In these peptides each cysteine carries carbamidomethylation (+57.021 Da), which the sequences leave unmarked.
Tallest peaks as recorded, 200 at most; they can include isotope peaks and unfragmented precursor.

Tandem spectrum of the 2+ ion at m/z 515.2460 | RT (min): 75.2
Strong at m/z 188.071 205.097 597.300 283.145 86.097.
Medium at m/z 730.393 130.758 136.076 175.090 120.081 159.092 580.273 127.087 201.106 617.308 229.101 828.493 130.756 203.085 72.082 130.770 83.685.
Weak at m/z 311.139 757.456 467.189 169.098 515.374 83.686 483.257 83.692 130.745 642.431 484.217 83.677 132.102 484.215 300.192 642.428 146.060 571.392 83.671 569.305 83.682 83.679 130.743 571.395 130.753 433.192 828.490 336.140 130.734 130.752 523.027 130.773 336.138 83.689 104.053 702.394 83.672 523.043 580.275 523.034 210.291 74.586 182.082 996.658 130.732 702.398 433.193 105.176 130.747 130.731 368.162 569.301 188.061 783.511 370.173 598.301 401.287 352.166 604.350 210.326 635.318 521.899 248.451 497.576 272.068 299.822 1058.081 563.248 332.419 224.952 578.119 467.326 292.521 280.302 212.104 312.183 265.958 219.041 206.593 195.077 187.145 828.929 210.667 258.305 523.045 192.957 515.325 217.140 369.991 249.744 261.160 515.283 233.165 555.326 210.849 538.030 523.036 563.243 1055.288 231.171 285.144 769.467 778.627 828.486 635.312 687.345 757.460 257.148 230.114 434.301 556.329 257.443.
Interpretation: NPTGNLPMW (99%)
Elemental formula: C46H68N12O13S | Calculated monoisotopic mass: 1028.4750 Da | Error: +2.4 ppm | Share of listed intensity explained: 26% | Cleavages seen: 6 of 8 | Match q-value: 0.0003 | Measured neutral mass: 1028.477 Da | Order not shown by the fragments: N1-P2, T3-G4
What each peak is:
mz,ion
205.10,y1
336.14,y2
433.19,y3
212.10,b2
370.17,b4
484.22,b5
597.30,b6
195.08,b2-NH3
352.17,b4-H2O
467.19,b5-NH3
580.27,b6-NH3
569.31,a6
483.26,int(PTGNL)
86.10,imm(L/I)
104.05,imm(M)
159.09,imm(W)
598.30,b6 13C

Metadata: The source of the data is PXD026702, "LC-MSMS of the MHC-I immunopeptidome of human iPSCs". The sample was obtained from Homo sapiens. The workflow contained no protease digestion step. Recorded on Q Exactive HF.